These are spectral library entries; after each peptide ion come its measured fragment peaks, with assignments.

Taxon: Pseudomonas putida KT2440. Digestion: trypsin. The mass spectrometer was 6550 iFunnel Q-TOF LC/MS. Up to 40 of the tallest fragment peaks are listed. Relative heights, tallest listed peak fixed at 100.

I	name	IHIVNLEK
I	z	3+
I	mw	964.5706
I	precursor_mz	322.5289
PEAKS
> 72.081   54 = immonium V
> 84.080   18 = immonium K-NH3
> 86.096   100 = immonium L/I
> 87.065   25
> 102.056   10 = immonium E
> 129.100   19 = y1-H2O
> 130.086   9 = y1-NH3
> 136.076   6
> 147.111   18 = y1
> 157.132   13
> 185.158   50
> 186.167   9
> 195.121   12 = y3²⁺
> 213.158   38 = internal IV
> 218.158   42
> 251.149   31 = b2
> 252.148   6 = y4²⁺
> 258.143   28 = y2-H2O
> 260.195   6
> 266.672   8
> 276.157   14 = y2
> 290.022   18
> 310.849   5
> 313.411   5
> 316.854   33 = precursor-NH3³⁺
> 317.191   36 = precursor-NH3³⁺ 13C
> 325.189   20
> 364.235   36 = b3
> 389.240   25 = y3
> 399.226   8
> 418.232   13 = y7-NH3²⁺
> 418.742   6
> 430.303   56
> 432.266   8
> 463.302   24 = b4
> 468.247   7
> 486.257   27 = y4-NH3
> 503.281   13 = y4
> 529.371   12
> 577.345   14 = b5
END
Chance of being right: 99%